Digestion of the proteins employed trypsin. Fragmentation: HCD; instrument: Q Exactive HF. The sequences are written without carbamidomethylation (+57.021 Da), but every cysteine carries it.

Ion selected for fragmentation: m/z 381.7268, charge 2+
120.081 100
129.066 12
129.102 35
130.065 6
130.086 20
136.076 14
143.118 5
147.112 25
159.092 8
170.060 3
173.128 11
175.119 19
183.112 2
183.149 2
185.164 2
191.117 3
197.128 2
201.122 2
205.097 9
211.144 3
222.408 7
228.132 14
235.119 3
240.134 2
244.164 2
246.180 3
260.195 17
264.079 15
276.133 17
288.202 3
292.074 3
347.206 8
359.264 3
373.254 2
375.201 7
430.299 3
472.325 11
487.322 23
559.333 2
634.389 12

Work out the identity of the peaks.
immonium F 120.081, b2+ 129.066, y1-H2O+ 129.102, y1-NH3+ 130.086, y1+ 147.112, int. FG 205.097, int. GAV 228.132, y5++ 244.164, y2+ 260.195, b3+ 276.133, y3+ 359.264, int. FGAV 375.201, y4+ 430.299, y5+ 487.322, y6+ 634.389

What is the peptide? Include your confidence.
GAFGAVIK
Confidence in the match: very strong